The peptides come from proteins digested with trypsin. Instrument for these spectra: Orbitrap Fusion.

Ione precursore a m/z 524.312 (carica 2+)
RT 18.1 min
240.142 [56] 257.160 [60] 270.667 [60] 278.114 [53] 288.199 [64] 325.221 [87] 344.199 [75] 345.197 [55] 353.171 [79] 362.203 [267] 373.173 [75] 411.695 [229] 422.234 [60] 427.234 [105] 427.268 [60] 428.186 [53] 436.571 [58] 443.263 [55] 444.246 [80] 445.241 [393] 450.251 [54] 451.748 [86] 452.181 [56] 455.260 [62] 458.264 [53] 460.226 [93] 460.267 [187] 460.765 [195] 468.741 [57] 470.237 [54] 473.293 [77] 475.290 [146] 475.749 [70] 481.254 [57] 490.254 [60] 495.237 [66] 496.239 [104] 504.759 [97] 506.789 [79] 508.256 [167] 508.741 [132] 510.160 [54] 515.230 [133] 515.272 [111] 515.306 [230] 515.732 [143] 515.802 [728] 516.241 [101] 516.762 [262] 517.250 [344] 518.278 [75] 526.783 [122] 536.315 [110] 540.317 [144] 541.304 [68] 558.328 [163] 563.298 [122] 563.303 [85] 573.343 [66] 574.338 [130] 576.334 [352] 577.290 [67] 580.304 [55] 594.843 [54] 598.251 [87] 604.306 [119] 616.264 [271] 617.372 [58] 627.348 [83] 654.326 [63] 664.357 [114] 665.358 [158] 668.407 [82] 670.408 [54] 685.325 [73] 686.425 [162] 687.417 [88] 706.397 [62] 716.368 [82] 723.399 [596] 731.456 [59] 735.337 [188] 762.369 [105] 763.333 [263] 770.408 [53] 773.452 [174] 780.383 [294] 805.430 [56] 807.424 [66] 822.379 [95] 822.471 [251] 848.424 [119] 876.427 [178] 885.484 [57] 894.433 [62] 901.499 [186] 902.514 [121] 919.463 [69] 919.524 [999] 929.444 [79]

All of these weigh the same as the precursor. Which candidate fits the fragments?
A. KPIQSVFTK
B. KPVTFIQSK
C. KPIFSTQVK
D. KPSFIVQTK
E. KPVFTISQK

KPVFTISQK, candidate E.

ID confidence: almost certain, 99%
Peak identities:
- 257.160: y2-H2O
- 325.221: b3
- 344.199: y3-H2O
- 362.203: y3
- 445.241: internal PVFT
- 451.748: y8-NH3++
- 455.260: b4-NH3
- 458.264: y4-NH3
- 460.267: y8++
- 460.765: y8++ 13C
- 475.290: y4
- 515.306: prec-H2O++
- 515.802: prec-NH3++
- 558.328: y5-H2O
- 573.343: b5
- 576.334: y5
- 668.407: b6-H2O
- 686.425: b6
- 723.399: y6
- 773.452: b7
- 805.430: y7-NH3
- 822.471: y7
- 901.499: b8
- 902.514: y8-NH3
- 919.524: y8